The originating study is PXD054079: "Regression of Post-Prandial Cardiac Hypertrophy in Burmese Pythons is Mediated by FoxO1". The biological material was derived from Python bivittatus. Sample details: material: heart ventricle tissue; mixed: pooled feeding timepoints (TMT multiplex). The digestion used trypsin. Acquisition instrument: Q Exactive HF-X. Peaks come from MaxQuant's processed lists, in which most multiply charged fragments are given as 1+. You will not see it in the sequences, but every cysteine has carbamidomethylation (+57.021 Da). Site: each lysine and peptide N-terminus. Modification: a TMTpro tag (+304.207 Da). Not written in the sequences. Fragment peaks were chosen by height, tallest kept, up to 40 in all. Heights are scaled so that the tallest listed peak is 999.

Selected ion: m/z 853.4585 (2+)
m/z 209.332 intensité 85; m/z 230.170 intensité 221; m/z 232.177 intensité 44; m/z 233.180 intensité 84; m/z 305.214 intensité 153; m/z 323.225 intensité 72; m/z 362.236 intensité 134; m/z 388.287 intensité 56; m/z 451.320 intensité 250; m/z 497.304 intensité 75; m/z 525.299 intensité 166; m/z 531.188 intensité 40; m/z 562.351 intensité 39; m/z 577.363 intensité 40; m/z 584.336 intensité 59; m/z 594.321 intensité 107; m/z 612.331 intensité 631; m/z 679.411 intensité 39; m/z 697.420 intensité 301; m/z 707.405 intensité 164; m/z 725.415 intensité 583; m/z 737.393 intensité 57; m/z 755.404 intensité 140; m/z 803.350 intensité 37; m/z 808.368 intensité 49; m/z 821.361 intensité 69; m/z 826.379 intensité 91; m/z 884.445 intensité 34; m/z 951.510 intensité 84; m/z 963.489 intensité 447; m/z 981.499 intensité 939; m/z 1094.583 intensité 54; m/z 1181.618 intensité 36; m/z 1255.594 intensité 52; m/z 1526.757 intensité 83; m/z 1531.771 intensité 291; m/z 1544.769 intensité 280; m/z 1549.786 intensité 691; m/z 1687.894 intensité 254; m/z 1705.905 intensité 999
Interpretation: unidentified